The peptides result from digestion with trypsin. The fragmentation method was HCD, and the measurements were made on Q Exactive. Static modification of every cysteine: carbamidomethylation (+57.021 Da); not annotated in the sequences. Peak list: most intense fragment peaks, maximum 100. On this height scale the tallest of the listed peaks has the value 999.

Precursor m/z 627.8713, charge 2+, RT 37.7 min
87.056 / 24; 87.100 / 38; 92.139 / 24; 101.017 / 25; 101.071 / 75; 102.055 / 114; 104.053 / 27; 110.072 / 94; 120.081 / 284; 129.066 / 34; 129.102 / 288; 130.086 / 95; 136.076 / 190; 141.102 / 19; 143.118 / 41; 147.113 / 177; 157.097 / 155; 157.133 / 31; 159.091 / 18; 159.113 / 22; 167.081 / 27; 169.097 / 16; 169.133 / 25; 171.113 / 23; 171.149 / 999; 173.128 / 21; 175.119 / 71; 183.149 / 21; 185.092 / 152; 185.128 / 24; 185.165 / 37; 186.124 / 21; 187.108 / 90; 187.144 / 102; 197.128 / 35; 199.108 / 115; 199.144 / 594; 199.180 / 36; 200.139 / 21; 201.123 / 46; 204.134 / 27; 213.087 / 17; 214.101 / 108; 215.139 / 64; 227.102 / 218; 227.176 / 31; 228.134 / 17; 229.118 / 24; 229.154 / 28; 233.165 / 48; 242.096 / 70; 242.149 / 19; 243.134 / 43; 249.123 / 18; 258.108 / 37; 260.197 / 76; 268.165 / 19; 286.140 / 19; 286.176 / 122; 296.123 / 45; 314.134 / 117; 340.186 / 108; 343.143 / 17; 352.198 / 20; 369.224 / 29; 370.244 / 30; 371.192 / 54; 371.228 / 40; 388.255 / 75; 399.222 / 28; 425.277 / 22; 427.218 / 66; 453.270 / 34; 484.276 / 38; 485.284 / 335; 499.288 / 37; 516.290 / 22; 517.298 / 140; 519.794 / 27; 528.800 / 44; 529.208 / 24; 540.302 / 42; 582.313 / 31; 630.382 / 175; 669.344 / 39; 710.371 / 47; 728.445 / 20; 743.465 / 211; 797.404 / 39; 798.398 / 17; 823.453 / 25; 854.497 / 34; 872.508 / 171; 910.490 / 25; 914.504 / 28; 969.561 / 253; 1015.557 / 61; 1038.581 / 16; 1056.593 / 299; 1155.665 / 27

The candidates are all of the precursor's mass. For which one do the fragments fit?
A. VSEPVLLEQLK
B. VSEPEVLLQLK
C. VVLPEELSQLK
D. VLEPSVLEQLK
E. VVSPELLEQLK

The answer is E. Tally of matched b and y ions: 8 for A, 5 for B, 7 for C, 6 for D and 14 for E.

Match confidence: 0.99
Peaks accounted for: 147.113 y1; 260.197 y2; 388.255 y3; 517.298 y4; 630.382 y5; 743.465 y6; 872.508 y7; 969.561 y8; 485.284 y8++; 1056.593 y9; 528.800 y9++; 1155.665 y10; 199.144 b2; 286.176 b3; 129.102 y1-H2O; 130.086 y1-NH3; 370.244 y3-H2O; 371.228 y3-NH3; 499.288 y4-H2O; 854.497 y7-H2O; 1038.581 y9-H2O; 519.794 y9-H2O++; 268.165 b3-H2O; 171.149 a2; 157.097 int SP-CO; 159.113 int VS-CO; 167.081 int SP-H2O; 169.097 int VS-H2O; 185.092 int SP; 187.108 int VS; 199.108 int PE-CO; 199.180 int LL-CO; 215.139 int EL-CO; 227.102 int PE; 227.176 int LL; 242.149 int QL; 243.134 int EL; 258.108 int EQ; 296.123 int SPE-H2O; 314.134 int SPE; 340.186 int PEL; 371.192 int LEQ; 427.218 int SPEL; 453.270 int PELL; 484.276 int LLEQ; 582.313 int PELLE; 710.371 int PELLEQ; 101.071 immonium Q; 102.055 immonium E